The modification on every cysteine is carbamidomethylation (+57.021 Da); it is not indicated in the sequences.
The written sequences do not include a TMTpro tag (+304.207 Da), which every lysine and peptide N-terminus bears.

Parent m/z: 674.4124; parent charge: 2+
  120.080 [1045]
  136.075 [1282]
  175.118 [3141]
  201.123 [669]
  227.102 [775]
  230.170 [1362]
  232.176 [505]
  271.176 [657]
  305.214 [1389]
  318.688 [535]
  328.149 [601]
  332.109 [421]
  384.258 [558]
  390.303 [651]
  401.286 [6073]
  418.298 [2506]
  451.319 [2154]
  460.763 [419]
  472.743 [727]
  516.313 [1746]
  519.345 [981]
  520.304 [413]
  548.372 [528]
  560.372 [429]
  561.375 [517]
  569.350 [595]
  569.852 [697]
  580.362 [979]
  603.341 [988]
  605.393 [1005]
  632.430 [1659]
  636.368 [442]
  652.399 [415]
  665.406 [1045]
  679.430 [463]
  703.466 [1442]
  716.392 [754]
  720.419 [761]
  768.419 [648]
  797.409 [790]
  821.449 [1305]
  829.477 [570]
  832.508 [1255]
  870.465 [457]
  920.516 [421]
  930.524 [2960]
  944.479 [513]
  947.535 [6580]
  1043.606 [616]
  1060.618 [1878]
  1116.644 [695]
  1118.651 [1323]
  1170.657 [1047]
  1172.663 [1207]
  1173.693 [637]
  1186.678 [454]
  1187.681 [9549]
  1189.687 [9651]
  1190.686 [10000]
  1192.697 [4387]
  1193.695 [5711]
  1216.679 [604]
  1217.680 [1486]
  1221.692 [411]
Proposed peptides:
1. LTLAEDILR 0.99
PTMs: only the fixed ones; Formula: C54[13C]7H107N13[15N]2O18; Explained intensity: 34%; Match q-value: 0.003; Protein's organism: Homo sapiens
Annotation: 175.12 = y1, 401.29 = y3, 516.31 = y4, 716.39 = y6, 829.48 = y7, 930.52 = y8, 418.30 = b1, 519.35 = b2, 632.43 = b3, 703.47 = b4, 832.51 = b5, 947.54 = b6, 1060.62 = b7, 1173.69 = b8, 271.18 = y2-NH3, 384.26 = y3-NH3, 390.30 = a1, 665.41 = parent-H2O++, 305.21 = tag ion

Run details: The analysed material came from Homo sapiens. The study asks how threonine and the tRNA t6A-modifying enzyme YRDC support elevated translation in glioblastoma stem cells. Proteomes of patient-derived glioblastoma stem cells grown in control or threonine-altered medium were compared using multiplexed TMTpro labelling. The sample: strain: GSC456; material: glioblastoma stem cells; health: glioblastoma; fraction: 04. Digestion: trypsin. Mass spectrometer Orbitrap Fusion Lumos, fragmentation HCD.